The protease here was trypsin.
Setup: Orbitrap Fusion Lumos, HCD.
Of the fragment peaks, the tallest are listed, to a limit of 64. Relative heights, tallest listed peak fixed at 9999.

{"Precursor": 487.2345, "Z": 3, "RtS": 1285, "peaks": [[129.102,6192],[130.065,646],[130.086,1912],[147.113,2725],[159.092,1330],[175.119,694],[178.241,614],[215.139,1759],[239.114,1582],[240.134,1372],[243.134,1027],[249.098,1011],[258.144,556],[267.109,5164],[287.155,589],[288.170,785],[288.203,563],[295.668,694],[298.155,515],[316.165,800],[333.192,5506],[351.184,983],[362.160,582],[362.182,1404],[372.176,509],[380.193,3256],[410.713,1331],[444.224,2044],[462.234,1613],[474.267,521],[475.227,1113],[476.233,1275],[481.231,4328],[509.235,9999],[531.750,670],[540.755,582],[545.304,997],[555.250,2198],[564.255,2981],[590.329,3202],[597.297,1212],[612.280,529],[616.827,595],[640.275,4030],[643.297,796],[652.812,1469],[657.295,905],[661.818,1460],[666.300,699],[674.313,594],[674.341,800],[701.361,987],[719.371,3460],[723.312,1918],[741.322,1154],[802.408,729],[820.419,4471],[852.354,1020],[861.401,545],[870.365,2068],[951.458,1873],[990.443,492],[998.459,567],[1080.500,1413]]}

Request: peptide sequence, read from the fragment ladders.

The neutral mass of the precursor (m/z 487.2345, 3+) is 1458.682 Da.

Starting from water plus a proton (19.018), the y series reads from the C-terminus:
y1 147.113: +128.095 = K
y2 333.192: +186.079 = W
y3 462.234: +129.042 = E
y4 590.329: +128.095 = K
y5 719.371: +129.042 = E
y6 820.419: +101.048 = T
y7 951.458: +131.039 = M
y8 1080.500: +129.042 = E
Delta mass, final y ion to intact peptide (MH+): 379.19 = an unassigned stretch

Here is the b series, read from the N-terminus and starting from a proton (1.007):
b2 267.109: +266.102 = perhaps E + H (order unknown)
b3 380.193: +113.084 = L/I
b4 509.235: +129.042 = E
b5 640.275: +131.040 = M
b6 741.322: +101.047 = T
b7 870.365: +129.043 = E
b8 998.459: +128.094 = K
Going from the last b ion to the whole peptide (MH+ minus water): 443.22 = an unassigned stretch

Reading, N- to C-terminus: [266.102 Da]LEMTEKEWK (unresolved stretches are given as masses). Leu and Ile weigh the same, so both are written L.

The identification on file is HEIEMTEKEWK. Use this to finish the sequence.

The gap of 266.102 is HE, calculated 266.102.
Whole peptide: calculated 1458.681 Da, measured 1458.682.

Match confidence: very strong
Peak identities: b4 at 509.235; y1-H2O at 129.102; y2 at 333.192; b2 at 267.109; y6 at 820.419; p-H2O^3+ at 481.231; b5 at 640.275; y5 at 719.371; b3 at 380.193; y4 at 590.329; b9^2+ at 564.255; y1 at 147.113; b9-H2O^2+ at 555.250; b7 at 870.365; y3-H2O at 444.224; b6-H2O at 723.312; y1-NH3 at 130.086; y7 at 951.458; internal-EI-CO at 215.139; y3 at 462.234; a2 at 239.114; y10-H2O^2+ at 652.812; y10^2+ at 661.818; y8 at 1080.500; b3-H2O at 362.182; internal-EK-H2O at 240.134; y6^2+ at 410.713; imm(W) at 159.092; y7^2+ at 476.233; y9^2+ at 597.297; b6 at 741.322; internal-EI at 243.134; b7-H2O at 852.354; b2-H2O at 249.098; y5-H2O at 701.361; y5-H2O^2+ at 351.184; b10^2+ at 657.295; y2-NH3 at 316.165; y6-H2O at 802.408; y4^2+ at 295.668; y8-H2O^2+ at 531.750; y4-NH3^2+ at 287.155; b6-H2O^2+ at 362.160; y8^2+ at 540.755; b8 at 998.459; internal-EK at 258.144; a5 at 612.280; internal-EIE at 372.176